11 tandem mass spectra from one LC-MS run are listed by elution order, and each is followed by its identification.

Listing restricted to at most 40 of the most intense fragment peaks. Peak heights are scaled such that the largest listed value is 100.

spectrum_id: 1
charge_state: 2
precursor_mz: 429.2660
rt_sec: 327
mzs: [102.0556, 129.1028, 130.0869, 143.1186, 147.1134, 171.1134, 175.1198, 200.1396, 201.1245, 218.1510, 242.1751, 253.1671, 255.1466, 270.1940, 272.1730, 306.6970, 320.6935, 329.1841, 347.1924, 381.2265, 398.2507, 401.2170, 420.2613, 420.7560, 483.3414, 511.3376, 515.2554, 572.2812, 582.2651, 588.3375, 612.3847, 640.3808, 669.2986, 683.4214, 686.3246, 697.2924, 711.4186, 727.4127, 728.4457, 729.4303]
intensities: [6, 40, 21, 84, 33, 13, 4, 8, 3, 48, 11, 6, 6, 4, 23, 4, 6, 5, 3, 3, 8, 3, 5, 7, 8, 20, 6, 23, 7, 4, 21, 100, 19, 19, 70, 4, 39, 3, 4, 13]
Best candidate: IRQIEAK (confidence 99%)
Share of listed intensity explained: 59%
Annotation: Imm-E 102.0556; y1-H2O 129.1028; y1-NH3 130.0869; y1 147.1134; y2-H2O 200.1396; y2-NH3 201.1245; y2 218.1510; b2-NH3 253.1671; b2 270.1940; b5²⁺ 320.6935; y3-H2O 329.1841; y3 347.1924; b3-NH3 381.2265; b3 398.2507; prec-H2O²⁺ 420.2613; prec-NH3²⁺ 420.7560; a4 483.3414; b4 511.3376; y5 588.3375; a5 612.3847; b5 640.3808; a6 683.4214; b6 711.4186; y6-NH3 727.4127

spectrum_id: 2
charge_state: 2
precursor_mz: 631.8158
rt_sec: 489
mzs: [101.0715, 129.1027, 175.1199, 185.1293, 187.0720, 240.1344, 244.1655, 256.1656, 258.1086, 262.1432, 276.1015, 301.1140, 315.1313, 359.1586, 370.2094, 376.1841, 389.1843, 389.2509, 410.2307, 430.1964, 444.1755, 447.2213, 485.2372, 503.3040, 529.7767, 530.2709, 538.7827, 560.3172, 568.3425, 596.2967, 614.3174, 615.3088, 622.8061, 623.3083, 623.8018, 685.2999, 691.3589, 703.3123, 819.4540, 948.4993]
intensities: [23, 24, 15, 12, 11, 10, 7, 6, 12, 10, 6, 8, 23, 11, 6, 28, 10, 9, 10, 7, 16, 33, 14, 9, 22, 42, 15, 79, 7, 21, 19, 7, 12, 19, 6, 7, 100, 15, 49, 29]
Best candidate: ADQEKMGGALSR (confidence 99%)
Share of listed intensity explained: 68%
Annotation: Imm-Q 101.0715; y1 175.1199; internal AL 185.1293; b2 187.0720; internal QE 258.1086; b3 315.1313; internal EKM 389.1843; y8²⁺ 410.2307; b4 444.1755; y10-H2O²⁺ 529.7767; y10-NH3²⁺ 530.2709; y10²⁺ 538.7827; y6 560.3172; y11²⁺ 596.2967; prec-H2O²⁺ 622.8061; b6-H2O 685.2999; y7 691.3589; b6 703.3123; y8 819.4540; y9 948.4993

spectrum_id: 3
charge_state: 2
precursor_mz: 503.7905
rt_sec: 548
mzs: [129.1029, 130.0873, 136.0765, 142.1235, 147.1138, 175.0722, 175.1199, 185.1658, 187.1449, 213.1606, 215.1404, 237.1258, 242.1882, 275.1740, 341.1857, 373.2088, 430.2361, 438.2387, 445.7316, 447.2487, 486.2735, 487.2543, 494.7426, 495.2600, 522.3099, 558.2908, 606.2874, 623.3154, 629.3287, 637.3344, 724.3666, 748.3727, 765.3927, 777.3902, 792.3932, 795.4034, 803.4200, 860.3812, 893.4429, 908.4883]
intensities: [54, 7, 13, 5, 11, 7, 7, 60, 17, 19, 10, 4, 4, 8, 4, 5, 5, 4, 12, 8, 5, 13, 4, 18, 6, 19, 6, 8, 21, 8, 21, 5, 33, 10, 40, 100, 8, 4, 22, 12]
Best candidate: LKQDLAYR (confidence 90%)
Share of listed intensity explained: 14%
Annotation: Imm-Y 136.0765; y1 175.1199; b2 242.1882; y7-H2O²⁺ 438.2387; y7²⁺ 447.2487; y4 522.3099; y5 637.3344; y6-NH3 748.3727; y6 765.3927

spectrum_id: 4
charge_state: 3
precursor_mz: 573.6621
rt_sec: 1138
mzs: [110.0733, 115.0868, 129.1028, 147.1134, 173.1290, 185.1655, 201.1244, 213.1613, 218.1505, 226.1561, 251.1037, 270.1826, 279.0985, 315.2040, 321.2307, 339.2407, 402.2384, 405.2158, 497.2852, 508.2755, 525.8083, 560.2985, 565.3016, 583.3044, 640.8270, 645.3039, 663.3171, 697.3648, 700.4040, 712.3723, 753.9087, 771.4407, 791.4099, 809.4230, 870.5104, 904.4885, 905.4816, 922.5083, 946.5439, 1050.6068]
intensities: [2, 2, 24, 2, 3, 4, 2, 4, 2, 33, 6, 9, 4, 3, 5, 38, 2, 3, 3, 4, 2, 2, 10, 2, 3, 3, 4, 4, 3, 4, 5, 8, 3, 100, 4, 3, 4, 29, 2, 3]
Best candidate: VLIIDGDLRNPTQHK (confidence 90%)
Share of listed intensity explained: 15%
Annotation: Imm-H 110.0733; y1-H2O 129.1028; y1 147.1134; a2 185.1655; b2 213.1613; y8²⁺ 497.2852; y10²⁺ 583.3044; y11²⁺ 640.8270; y12²⁺ 697.3648; y13²⁺ 753.9087
Likely co-fragmented peptide: PKIPFGPTYK (2+, m/z 574.33): b2 226.1561; b3 339.2407; y4 508.2755; y5 565.3016; y6 712.3723; y7 809.4230; y8 922.5083; y9 1050.6068

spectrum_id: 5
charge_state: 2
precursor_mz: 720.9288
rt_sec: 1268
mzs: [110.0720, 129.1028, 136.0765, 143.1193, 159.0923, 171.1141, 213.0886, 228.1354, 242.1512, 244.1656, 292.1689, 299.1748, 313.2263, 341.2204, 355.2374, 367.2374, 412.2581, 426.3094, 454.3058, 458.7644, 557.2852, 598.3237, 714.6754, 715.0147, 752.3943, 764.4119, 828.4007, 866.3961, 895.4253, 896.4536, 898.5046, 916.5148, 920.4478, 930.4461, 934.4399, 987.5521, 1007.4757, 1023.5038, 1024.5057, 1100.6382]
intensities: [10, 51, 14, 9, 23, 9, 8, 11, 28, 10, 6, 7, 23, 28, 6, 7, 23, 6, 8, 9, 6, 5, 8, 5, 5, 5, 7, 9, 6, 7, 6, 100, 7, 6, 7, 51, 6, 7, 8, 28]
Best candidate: LGAVIAPGTTQLTAK (confidence 90%)
Share of listed intensity explained: 65%
Annotation: y1-H2O 129.1028; a2 143.1193; b2 171.1141; internal GAV 228.1354; b3 242.1512; a4 313.2263; b4 341.2204; internal AVIA 355.2374; a5 426.3094; b5 454.3058; y9²⁺ 458.7644; internal PGTTQL 598.3237; y9-H2O 898.5046; y9 916.5148; y10 987.5521; y11 1100.6382

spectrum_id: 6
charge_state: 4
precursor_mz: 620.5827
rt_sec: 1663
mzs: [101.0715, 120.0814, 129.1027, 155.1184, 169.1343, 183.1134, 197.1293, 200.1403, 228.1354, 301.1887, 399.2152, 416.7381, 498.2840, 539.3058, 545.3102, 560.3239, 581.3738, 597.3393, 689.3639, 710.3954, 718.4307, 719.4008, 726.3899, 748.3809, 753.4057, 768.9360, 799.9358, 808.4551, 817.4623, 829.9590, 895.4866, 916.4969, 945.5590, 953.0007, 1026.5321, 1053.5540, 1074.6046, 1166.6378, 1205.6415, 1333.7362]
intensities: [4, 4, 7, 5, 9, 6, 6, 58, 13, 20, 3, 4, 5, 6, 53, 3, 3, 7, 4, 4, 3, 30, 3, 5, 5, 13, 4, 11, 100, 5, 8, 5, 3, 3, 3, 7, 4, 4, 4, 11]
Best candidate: VSQLFDPTLREVPAEAEVVSHR (confidence 90%)
Share of listed intensity explained: 9%
Annotation: Imm-Q 101.0715; Imm-F 120.0814; y3 399.2152; y4 498.2840; y5 597.3393; y6 726.3899; y16²⁺ 895.4866; y17²⁺ 953.0007; y18²⁺ 1026.5321
Likely co-fragmented peptide: NIPVGTLLHNIEMKPGK (3+, m/z 621.02): b2 228.1354; y3 301.1887; y5 560.3239; y8 916.4969; b9 945.5590; y9 1053.5540; y10 1166.6378

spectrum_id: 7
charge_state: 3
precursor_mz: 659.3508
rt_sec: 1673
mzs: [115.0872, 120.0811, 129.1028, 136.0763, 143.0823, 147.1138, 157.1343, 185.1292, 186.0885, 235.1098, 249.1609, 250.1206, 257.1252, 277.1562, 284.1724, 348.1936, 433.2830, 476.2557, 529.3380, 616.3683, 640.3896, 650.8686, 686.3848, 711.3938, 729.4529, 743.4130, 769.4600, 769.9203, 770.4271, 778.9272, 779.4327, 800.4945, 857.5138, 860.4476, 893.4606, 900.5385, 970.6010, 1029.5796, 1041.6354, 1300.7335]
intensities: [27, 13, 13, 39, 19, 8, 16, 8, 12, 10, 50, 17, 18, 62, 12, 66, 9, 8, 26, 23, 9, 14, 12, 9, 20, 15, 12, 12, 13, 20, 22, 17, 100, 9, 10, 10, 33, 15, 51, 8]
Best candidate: AANYANAGTIEFLLDKHK (confidence 99%)
Share of listed intensity explained: 36%
Annotation: a2 115.0872; Imm-F 120.0811; y1-H2O 129.1028; Imm-Y 136.0763; b2 143.0823; y1 147.1138; b3 257.1252; y2 284.1724; y5 640.3896; y11²⁺ 650.8686; y12²⁺ 686.3848; y13²⁺ 743.4130; y14-H2O²⁺ 769.9203; y14-NH3²⁺ 770.4271; y14²⁺ 778.9272; y14²⁺ iso1 779.4327; y15²⁺ 860.4476; y7 900.5385; y8 1029.5796; y11 1300.7335
Likely co-fragmented peptide: IYAIGALSPSVVK (2+, m/z 659.40): b2 277.1562; b3 348.1936; y5 529.3380; y6 616.3683; y7 729.4529; y8 800.4945; y9 857.5138; y10 970.6010; y11 1041.6354

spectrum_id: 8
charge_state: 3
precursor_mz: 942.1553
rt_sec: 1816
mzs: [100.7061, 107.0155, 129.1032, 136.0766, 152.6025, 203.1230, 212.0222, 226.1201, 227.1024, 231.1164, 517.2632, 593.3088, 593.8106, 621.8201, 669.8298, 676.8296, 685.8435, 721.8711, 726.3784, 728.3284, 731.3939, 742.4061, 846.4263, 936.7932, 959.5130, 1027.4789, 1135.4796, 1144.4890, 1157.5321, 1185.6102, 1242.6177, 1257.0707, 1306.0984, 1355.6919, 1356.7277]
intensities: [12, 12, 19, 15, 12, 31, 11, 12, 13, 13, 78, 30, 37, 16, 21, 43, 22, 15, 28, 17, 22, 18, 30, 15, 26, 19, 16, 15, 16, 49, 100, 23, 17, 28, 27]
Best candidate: MVGPDEVKDGQITVIGPELDTIPDGTK (confidence 90%)
Share of listed intensity explained: 71%
Annotation: y1-H2O 129.1032; a2 203.1230; internal PE 227.1024; b2 231.1164; y5 517.2632; y11²⁺ 593.3088; y11²⁺ iso1 593.8106; y12²⁺ 621.8201; y13-NH3²⁺ 669.8298; b13-H2O²⁺ 676.8296; b13²⁺ 685.8435; b14-H2O²⁺ 726.3784; b7 728.3284; y7 731.3939; y8 846.4263; y9 959.5130; y11 1185.6102; y12 1242.6177; y13 1355.6919

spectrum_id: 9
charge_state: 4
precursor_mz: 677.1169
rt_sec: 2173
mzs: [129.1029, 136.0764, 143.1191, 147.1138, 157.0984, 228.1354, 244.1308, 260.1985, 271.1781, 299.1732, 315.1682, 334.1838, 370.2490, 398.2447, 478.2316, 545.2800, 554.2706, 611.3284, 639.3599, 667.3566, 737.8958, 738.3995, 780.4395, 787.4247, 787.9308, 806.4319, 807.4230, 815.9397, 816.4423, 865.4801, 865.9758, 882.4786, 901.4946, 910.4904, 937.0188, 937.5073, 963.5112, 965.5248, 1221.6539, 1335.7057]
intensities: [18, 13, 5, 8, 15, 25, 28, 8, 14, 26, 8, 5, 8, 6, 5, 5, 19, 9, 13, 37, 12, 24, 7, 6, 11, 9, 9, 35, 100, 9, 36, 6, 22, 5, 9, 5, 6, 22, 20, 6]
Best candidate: GREPNIINSLYLNPLELEEHNLK (confidence 90%)
Share of listed intensity explained: 31%
Annotation: y1-H2O 129.1029; Imm-Y 136.0764; y1 147.1138; y2 260.1985; internal INS 315.1682; b6²⁺ 334.1838; internal NSLY 478.2316; b5 554.2706; y10²⁺ 611.3284; a6 639.3599; b6 667.3566; b7 780.4395; y13²⁺ 806.4319; y7 882.4786; y16²⁺ 963.5112; y10 1221.6539; y11 1335.7057

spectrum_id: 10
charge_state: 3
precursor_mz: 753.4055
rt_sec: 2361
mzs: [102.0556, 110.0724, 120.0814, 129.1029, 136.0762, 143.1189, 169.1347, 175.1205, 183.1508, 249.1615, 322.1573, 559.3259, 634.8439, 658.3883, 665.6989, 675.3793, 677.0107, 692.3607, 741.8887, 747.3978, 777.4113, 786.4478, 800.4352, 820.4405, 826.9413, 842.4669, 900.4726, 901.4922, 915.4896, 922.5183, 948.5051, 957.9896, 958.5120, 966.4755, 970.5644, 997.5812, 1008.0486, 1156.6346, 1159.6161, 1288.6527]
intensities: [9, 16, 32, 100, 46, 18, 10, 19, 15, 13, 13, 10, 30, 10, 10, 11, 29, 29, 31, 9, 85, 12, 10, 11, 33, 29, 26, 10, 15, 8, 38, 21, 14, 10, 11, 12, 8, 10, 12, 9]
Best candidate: AYKPDPVAKEMIEQVLEAAR (confidence 90%)
Share of listed intensity explained: 26%
Annotation: Imm-E 102.0556; Imm-Y 136.0762; y1 175.1205; y5 559.3259; y6 658.3883; prec-H2O³⁺ 747.3978; y7 786.4478; y15²⁺ 842.4669; y8 915.4896; y17²⁺ 948.5051; y10 1159.6161; y11 1288.6527

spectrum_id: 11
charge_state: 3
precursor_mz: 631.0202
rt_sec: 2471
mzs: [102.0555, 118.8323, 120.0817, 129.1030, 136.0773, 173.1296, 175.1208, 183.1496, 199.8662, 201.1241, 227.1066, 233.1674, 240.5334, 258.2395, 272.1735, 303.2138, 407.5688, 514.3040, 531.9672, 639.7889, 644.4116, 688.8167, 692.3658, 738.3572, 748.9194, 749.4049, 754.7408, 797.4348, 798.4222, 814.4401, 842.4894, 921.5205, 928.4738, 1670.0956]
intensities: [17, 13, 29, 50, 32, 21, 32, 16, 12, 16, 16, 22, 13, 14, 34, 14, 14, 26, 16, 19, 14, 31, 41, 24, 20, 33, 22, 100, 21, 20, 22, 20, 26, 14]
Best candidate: TVSPLFLYGAGSALPELR (confidence 90%)
Share of listed intensity explained: 26%
Annotation: Imm-E 102.0555; Imm-F 120.0817; Imm-Y 136.0773; a2 173.1296; y1 175.1208; b2 201.1241; y4 514.3040; y8 842.4894; b8 921.5205

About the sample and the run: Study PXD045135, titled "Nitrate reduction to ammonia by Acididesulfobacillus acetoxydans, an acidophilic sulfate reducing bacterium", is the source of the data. Source species: Acididesulfobacillus acetoxydans. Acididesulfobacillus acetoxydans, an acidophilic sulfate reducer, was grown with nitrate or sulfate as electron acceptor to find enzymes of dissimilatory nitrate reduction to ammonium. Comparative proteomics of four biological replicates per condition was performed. Sample conditions: strain: DSM 29876; material: cells; medium: anoxic basal medium with glycerol and yeast extract; time: mid-exponential phase; treatment: nitrate as electron acceptor (20 mM nitrate). enzyme=trypsin. Instrument: Orbitrap Exploris 480, HCD.